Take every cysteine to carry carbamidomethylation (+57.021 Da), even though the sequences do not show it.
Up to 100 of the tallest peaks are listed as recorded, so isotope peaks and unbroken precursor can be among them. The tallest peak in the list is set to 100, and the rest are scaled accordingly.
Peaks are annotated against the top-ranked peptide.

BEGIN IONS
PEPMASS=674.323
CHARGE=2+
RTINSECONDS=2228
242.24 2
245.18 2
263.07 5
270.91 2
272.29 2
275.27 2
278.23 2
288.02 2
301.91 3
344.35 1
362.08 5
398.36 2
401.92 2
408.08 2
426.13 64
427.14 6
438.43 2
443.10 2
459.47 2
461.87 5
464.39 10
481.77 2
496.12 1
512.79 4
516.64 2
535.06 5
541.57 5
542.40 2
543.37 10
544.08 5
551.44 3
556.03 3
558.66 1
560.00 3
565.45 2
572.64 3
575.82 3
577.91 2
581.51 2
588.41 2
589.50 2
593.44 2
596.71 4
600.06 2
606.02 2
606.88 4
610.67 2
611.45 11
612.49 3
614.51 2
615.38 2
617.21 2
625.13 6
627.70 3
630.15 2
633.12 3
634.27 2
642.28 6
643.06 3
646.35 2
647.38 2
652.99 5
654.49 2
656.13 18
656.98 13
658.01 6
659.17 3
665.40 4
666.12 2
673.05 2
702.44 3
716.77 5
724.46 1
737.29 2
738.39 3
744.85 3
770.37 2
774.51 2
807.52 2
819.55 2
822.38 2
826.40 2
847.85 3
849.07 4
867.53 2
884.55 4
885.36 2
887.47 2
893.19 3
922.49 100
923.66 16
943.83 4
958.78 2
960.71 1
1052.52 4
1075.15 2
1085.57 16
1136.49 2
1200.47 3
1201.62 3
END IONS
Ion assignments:
464.39 y4
611.45 y5 +F
922.49 y8 +PTL
1085.57 y9 +Y
543.37 y9^2+
263.07 b2 +M[Oxidation]D
426.13 b3 +Y
807.52 y7-H2O
408.08 b3-H2O
1052.52 b9-H2O
427.14 b3 isotope
612.49 y5 isotope
923.66 y8 isotope
First choice: M[Oxidation]DYPTLFSVMK [0.99]
Molecular formula: C61H94N12O18S2
Matched intensity: 50%
Backbone bonds with an ion: 4 of 10
Species: Trypanosoma brucei
Residues whose order the peaks leave open: M1-D2, P4-L6, S8-K11

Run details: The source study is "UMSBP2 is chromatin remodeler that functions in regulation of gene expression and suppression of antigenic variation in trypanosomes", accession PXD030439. The origin of the sample is Trypanosoma brucei. Sample conditions: material: cell lysate; treatment: affinity pull-down with TbUMSBP2 bait; extract: high-salt eluate, SDS-PAGE gel band, tryptic digest. Protease for the digest: trypsin. How were the spectra acquired? On LTQ Orbitrap, using CID. Fragment tolerance: 0.5 m/z.